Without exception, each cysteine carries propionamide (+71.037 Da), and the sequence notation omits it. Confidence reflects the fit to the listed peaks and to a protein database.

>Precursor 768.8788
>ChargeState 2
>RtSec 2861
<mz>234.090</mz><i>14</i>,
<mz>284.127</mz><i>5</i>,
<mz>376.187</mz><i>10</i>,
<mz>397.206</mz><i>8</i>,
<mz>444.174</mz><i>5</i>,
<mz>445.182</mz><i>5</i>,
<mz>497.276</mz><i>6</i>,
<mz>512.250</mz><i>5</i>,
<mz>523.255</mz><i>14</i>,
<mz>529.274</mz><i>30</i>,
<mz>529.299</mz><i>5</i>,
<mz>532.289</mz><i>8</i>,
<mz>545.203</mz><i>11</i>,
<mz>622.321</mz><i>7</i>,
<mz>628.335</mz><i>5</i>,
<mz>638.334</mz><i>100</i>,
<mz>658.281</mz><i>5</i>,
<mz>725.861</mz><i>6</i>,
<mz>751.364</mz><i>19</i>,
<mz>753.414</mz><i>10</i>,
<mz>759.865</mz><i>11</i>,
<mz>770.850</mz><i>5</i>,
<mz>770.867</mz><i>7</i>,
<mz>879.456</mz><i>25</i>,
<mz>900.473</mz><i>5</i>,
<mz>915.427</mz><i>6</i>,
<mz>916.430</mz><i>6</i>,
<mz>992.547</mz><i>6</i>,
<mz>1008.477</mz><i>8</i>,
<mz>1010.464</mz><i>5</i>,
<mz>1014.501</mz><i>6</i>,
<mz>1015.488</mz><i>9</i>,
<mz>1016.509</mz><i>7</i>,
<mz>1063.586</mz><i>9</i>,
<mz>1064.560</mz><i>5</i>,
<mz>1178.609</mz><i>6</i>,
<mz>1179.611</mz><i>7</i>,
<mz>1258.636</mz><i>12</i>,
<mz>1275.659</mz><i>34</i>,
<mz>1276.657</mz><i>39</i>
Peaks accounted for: 376.187: y3, 523.255: y4, 622.321: y5, 751.364: y6, 879.456: y7, 992.547: y8, 1063.586: y9, 532.289: y9++, 1178.609: y10, 1275.659: y11, 638.334: y11++, 545.203: b5, 658.281: b6, 915.427: b8, 1014.501: b9, 1258.636: y11-NH3, 234.090: a2, 759.865: parent-H2O++, 284.127: int(PDA), 397.206: int(PDAI), 916.430: b8 isotope, 1179.611: y10 isotope, 1276.657: y11 isotope
Best hit: SCPDAIKEVFDNK [very strong, 99%]
Modified residues: only the fixed ones
Molecular formula: C66H105N17O23S
Monoisotopic mass: 1535.7290 Da
Precursor error: +9.1 ppm
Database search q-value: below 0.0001
Order not fixed by the main ion series: S1-C2, D11-K13

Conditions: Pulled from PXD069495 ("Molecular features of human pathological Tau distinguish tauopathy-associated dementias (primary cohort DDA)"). The biological material was derived from Homo sapiens. Sample details: material: cerebral cortex; clinical group: Alzheimer disease; extract: sarkosyl-insoluble fraction. Digestion protease: trypsin. Acquisition was done on timsTOF Pro.